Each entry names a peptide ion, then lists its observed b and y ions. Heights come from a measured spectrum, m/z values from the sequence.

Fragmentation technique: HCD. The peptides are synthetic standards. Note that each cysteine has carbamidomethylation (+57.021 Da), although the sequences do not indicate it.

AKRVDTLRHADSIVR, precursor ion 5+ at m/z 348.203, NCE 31
175.119 = 608 y1+
200.139 = 16 b2+
274.187 = 999 y2+
285.672 = 49 b5++
314.194 = 28 b8+++
336.195 = 14 b6++
356.240 = 22 b3+
359.881 = 127 b9+++
383.560 = 55 b10+++
387.271 = 94 y3+
421.902 = 422 b11+++
450.913 = 130 b12+++
470.788 = 232 b8++
474.303 = 106 y4+
539.317 = 214 b9++
570.336 = 114 b5+
574.836 = 52 b10++
589.330 = 117 y5+
632.349 = 179 b11++
671.383 = 13 b6+
940.569 = 12 b8+

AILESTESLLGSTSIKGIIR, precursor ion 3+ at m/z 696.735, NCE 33
175.119 = 167 y1+
185.128 = 555 b2+
288.203 = 34 y2+
298.213 = 167 b3+
427.255 = 35 b4+
458.309 = 181 y4+
516.314 = 177 y10++
572.856 = 206 y11++
586.404 = 146 y5+
629.398 = 107 y12++
672.914 = 209 y13++
699.488 = 31 y6+
737.435 = 158 y14++
787.959 = 171 y15++
831.475 = 474 y16++
887.567 = 161 y8+
895.997 = 235 y17++
944.494 = 31 b9+
952.539 = 210 y18++
974.599 = 181 y9+
1031.621 = 999 y10+
1144.705 = 500 y11+
1257.789 = 96 y12+
1344.821 = 100 y13+

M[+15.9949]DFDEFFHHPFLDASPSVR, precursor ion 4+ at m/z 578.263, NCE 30
175.119 = 60 y1+
229.640 = 360 y4++
263.070 = 83 b2+
273.156 = 63 y5++
274.187 = 15 y2+
361.219 = 199 y3+
410.138 = 49 b3+
458.272 = 999 y4+
525.165 = 44 b4+
545.304 = 242 y5+
565.570 = 103 b13+++
611.735 = 68 b9++
616.341 = 135 y6+
654.208 = 13 b5+
660.261 = 13 b10++
683.327 = 14 y17+++
731.368 = 171 y7+
733.795 = 94 b11++
790.337 = 65 b12++
801.276 = 16 b6+
844.452 = 67 y8+
847.851 = 271 b13++
883.369 = 121 b14++
991.521 = 11 y9+
1222.462 = 33 b9+

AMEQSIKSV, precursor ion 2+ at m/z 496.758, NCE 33
118.086 = 402 y1+
203.085 = 775 b2+
205.118 = 695 y2+
332.127 = 133 b3+
333.213 = 999 y3+
446.297 = 163 y4+
533.329 = 510 y5+
661.388 = 341 y6+
788.397 = 100 b7+
790.430 = 822 y7+
875.429 = 140 b8+
921.471 = 107 y8+

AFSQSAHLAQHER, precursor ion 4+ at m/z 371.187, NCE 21
175.119 = 25 y1+
219.113 = 132 b2+
221.114 = 20 y3++
285.143 = 6 y4++
297.491 = 11 y7+++
304.162 = 29 y2+
306.145 = 4 b3+
320.662 = 21 y5++
321.170 = 9 y8+++
350.181 = 29 y9+++
377.204 = 48 y6++
392.867 = 50 y10+++
393.528 = 7 b11+++
421.878 = 792 y11+++
441.220 = 71 y3+
445.733 = 185 y7++
470.901 = 189 y12+++
481.252 = 109 y8++
521.259 = 4 b10++
524.768 = 999 y9++
569.279 = 60 y4+
588.797 = 137 y10++
589.789 = 22 b11++
632.313 = 227 y11++
640.316 = 105 y5+
753.400 = 61 y6+
890.459 = 8 y7+

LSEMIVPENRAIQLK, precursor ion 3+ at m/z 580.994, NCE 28
147.113 = 41 y1+
201.123 = 222 b2+
260.197 = 50 y2+
330.166 = 147 b3+
388.255 = 33 y3+
421.764 = 52 y7++
461.206 = 143 b4+
486.285 = 8 y8++
534.812 = 999 y9++
572.377 = 7 y5+
574.291 = 25 b5+
584.346 = 648 y10++
640.888 = 533 y11++
673.359 = 10 b6+
706.408 = 582 y12++
770.929 = 594 y13++
814.445 = 577 y14++
842.521 = 17 y7+
971.563 = 10 y8+
1068.616 = 334 y9+
1167.684 = 53 y10+
1240.635 = 9 b11+
1280.769 = 14 y11+